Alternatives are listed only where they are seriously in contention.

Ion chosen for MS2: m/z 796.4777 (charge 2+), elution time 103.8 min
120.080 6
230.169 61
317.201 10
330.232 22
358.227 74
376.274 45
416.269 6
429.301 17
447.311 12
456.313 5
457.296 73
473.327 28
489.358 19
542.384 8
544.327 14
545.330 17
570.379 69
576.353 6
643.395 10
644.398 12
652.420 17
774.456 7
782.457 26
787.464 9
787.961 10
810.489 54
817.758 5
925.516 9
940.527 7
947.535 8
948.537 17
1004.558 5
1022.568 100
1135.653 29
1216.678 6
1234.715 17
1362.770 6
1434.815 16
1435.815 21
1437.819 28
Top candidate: [TMT6plex]-QVLPDGTYLK[TMT6plex]
Conf.: almost certain, 99%
Runners-up: none found
Elemental formula: C68[13C]8H124N14[15N]2O20; Explained intensity: 74%; Backbone bonds with an ion: 8 of 9; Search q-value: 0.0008; From protein: Acyl-coenzyme A oxidase (ACOX2, A0ABI7YSE2); Protein positions: 273-282; Species: Felis catus; Termini: one end was not made by the enzyme; Order not fixed by the main ion series: G6-T7
Peak assignments: cleaved tag = 230.169, a(1)+ = 330.232, b(1)+ = 358.227, y(1)+ = 376.274, a(2)+ = 429.301, b(2)+ = 457.296, y(2)+ = 489.358, a(3)+ = 542.384, b(3)+ = 570.379, y(3)+ = 652.420, b(5)+ = 782.457, precursor-H2O++ = 787.464, precursor-NH3++ = 787.961, y(5)+ = 810.489, y(6)+ = 925.516, b(7)+ = 940.527, y(7)-H2O+ = 1004.558, y(7)+ = 1022.568, y(8)+ = 1135.653, b(9)+ = 1216.678, y(9)+ = 1234.715

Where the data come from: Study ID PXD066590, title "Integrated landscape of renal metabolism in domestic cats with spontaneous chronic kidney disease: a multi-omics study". Organism of origin: Felis catus. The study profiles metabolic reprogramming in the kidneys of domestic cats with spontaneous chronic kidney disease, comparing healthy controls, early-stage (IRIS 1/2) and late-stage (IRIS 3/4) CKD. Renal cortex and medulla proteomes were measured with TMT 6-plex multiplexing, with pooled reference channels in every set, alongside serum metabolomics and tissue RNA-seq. The sample was digested using trypsin. The data come from Orbitrap Fusion Lumos.